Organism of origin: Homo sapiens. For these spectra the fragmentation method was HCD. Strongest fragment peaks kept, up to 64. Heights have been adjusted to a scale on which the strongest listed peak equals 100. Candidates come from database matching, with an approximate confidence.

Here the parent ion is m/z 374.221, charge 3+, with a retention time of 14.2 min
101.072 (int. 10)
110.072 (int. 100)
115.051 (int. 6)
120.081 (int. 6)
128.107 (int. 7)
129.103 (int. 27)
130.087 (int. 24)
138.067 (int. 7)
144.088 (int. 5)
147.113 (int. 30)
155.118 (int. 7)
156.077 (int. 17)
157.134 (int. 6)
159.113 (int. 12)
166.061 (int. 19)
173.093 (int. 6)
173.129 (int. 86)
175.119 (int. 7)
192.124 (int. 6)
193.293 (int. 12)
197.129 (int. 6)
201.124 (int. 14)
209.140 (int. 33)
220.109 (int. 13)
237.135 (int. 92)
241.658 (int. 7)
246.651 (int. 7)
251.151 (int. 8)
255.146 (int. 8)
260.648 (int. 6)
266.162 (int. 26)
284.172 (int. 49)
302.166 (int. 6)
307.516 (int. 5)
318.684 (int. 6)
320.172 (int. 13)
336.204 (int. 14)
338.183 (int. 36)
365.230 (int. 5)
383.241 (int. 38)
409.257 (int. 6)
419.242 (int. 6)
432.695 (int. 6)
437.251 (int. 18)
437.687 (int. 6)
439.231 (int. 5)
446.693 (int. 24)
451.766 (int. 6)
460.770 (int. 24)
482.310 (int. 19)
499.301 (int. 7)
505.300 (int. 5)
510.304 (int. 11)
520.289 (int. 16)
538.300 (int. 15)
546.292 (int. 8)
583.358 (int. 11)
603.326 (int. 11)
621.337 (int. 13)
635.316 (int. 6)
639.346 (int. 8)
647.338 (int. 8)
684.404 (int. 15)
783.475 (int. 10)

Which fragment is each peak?
147.113: y1 +K
284.172: y2 +H
383.241: y3 +V
192.124: y3++
482.310: y4 +V
241.658: y4++
583.358: y5 +T
684.404: y6 +T
783.475: y7 +V
460.770: y8++ +H
307.516: y8+++
510.304: y9++ +V
201.124: b2 +TV
338.183: b3 +H
437.251: b4 +V
538.300: b5 +T
639.346: b6 +T
419.242: b8++ +VV
129.103: y1-H2O
130.087: y1-NH3
266.162: y2-H2O
365.230: y3-H2O
451.766: y8-H2O++
520.289: b5-H2O
260.648: b5-H2O++
621.337: b6-H2O
173.129: a2
409.257: a4
209.140: VH-CO internal
237.135: VH internal
336.204: VHV internal
439.231: HVTT internal
110.072: imm H

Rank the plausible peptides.
TVHVTTVVHK
ID confidence: 99%